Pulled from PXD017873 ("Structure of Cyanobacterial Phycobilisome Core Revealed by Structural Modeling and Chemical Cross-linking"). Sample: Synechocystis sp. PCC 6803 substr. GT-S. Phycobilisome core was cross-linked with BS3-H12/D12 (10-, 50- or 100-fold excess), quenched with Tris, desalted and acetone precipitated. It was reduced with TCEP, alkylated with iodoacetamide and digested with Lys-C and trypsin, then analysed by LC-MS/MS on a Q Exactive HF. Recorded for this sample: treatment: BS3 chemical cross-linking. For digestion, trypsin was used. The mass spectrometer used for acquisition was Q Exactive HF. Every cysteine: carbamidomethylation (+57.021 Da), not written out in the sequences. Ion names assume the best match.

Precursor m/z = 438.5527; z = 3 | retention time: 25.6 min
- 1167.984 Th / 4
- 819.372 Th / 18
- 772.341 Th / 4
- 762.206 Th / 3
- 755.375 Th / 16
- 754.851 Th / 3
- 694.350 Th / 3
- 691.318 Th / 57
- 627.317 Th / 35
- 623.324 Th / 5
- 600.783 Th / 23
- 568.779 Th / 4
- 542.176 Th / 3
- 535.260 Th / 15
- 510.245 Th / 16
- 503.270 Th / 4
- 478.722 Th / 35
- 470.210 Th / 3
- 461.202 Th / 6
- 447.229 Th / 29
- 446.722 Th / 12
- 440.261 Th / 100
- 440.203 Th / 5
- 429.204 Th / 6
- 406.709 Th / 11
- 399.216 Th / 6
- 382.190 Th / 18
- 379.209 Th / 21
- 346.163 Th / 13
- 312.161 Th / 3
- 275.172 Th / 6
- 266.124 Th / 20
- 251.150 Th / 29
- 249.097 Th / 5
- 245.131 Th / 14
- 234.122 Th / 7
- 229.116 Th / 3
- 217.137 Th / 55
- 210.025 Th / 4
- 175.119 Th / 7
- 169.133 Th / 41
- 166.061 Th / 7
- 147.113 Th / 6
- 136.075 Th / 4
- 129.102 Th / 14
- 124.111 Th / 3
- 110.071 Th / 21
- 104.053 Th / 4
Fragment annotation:
ion	m/z
y1	175.119
y5	447.229
y7	691.318
y7^2	346.163
y8	819.372
y9^2	478.722
y10^2	535.260
y11^2	600.783
b2	245.131
b5	623.324
y7-CH4SO	627.317
y8-CH4SO	755.375
y9-CH4SO^2	446.722
y9-NH3^2	470.210
y11-CH4SO^2	568.779
a2	217.137
IH internal	251.150
HQ internal	266.124
IHQ internal	379.209
MIH internal	382.190
MIHQ internal	510.245
imm M	104.053
imm H	110.071
Sequences that fit:
- IMIHQPM[Oxidation]GGTGR | 99%
Chemical formula: C54H92N18O16S2
Mass error: -1.3 ppm
Explained intensity: 64%
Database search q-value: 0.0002
Source protein: Probable ATP-dependent Clp protease proteolytic subunit 3 (clpP3, P74467)
Taxon: Synechocystis sp.
Stretches of unproven order: P6-M7, G8-G11